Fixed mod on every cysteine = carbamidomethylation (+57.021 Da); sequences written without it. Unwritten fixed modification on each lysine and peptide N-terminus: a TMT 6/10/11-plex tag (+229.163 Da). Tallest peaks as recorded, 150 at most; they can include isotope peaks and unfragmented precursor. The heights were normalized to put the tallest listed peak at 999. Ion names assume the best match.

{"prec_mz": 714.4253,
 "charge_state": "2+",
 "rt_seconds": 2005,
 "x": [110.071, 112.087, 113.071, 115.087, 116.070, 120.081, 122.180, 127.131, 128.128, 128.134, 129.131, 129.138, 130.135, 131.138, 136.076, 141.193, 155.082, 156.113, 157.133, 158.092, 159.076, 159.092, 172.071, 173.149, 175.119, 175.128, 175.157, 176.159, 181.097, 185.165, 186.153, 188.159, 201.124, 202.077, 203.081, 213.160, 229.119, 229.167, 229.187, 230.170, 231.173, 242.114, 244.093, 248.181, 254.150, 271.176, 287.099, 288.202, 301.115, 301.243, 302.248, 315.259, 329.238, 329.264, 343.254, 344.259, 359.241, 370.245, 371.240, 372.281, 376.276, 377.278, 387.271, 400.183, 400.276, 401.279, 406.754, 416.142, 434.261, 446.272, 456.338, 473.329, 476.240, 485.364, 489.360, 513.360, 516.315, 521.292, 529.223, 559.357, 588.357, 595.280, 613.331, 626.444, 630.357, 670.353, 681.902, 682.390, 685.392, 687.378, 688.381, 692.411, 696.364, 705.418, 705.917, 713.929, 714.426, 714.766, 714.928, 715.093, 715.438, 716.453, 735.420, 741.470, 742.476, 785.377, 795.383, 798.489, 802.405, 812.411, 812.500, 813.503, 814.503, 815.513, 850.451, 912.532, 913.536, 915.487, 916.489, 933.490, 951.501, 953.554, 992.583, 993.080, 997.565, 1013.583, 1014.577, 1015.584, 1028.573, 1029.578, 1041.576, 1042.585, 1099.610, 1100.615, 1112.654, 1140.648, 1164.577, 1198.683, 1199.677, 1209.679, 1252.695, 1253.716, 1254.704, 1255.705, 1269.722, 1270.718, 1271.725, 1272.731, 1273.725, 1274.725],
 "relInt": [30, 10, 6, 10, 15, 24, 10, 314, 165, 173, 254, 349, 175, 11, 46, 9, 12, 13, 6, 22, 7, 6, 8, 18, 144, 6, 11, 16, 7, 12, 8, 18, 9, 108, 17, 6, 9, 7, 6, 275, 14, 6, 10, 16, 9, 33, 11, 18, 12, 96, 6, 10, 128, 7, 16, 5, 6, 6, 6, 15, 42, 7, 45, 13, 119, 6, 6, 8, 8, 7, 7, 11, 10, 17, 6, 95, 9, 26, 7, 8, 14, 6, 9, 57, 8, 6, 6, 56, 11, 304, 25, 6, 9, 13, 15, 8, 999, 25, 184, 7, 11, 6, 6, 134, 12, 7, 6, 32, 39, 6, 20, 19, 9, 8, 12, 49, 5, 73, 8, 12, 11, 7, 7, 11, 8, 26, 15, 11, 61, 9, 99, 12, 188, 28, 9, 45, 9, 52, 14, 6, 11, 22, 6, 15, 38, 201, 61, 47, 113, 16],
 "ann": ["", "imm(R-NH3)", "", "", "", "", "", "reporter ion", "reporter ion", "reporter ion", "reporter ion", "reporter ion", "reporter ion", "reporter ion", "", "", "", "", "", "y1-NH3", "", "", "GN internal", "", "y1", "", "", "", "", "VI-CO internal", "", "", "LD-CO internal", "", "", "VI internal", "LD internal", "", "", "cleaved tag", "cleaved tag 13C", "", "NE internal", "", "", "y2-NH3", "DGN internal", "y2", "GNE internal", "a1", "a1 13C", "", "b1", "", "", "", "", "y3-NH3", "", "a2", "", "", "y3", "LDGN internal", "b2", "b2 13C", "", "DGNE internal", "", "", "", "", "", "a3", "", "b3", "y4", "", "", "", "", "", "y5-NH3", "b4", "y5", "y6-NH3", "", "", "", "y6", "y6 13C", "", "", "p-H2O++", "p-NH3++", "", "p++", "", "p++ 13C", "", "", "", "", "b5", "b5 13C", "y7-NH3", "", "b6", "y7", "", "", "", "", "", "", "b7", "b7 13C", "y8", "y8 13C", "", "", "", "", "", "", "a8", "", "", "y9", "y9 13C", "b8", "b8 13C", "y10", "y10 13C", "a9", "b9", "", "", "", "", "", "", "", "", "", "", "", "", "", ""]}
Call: VAILDGNEVIR
Match confidence: 99%
Elemental formula: C60[13C]4H111N16[15N]O19; Error: +1.0 ppm; Bond coverage: 10 of 10

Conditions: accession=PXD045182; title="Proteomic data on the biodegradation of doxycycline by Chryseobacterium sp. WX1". Organism of origin: Chryseobacterium sp. P567. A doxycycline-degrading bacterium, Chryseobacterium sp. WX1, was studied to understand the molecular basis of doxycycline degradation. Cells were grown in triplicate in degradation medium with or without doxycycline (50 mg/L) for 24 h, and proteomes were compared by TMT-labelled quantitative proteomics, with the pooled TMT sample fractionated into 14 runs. Recorded for this sample: strain: WX1; material: cells; time: 24 h; medium: doxycycline degradation medium. Proteins were proteolysed with trypsin. Instrument and fragmentation method: Orbitrap Exploris 480, HCD.